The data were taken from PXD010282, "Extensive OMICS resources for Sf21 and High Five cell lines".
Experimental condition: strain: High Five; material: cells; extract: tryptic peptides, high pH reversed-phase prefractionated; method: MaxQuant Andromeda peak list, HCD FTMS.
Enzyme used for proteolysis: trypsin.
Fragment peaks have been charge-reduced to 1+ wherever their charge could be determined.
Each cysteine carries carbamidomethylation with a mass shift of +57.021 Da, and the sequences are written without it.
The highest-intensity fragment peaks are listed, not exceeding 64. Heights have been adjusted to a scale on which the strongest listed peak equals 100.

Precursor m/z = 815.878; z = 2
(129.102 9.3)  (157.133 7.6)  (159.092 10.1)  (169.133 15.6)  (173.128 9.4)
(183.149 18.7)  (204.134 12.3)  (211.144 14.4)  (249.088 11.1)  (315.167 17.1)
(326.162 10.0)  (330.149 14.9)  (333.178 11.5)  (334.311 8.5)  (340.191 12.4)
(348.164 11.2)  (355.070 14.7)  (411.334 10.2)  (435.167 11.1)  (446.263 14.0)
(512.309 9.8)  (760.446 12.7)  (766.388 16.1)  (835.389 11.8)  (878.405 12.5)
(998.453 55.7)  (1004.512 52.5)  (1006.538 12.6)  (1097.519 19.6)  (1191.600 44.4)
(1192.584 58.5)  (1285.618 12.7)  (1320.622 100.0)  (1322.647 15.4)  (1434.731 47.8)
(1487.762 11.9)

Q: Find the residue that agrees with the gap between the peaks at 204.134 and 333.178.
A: Observed difference: 129.044. Matching residue: glutamate (E). Residue mass: 129.043.

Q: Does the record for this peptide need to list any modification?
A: Yes. To be listed: oxidation on M3.

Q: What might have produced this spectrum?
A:
- VTM[+15.9949]WVYEEMIEGK - 0.99

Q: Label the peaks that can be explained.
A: 204.134 -> y2, 333.178 -> y3, 446.263 -> y4, 835.389 -> y7, 998.453 -> y8, 1097.519 -> y9, 348.164 -> b3, 129.102 -> y1-H2O, 315.167 -> y3-H2O, 330.149 -> b3-H2O, 173.128 -> a2, 159.092 -> imm(W)

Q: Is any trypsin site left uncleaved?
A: The peptide contains none.

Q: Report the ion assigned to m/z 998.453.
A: Ion y8 is the peak at m/z 998.453: the last 8 residues (YEEMIEGK), charge 1+.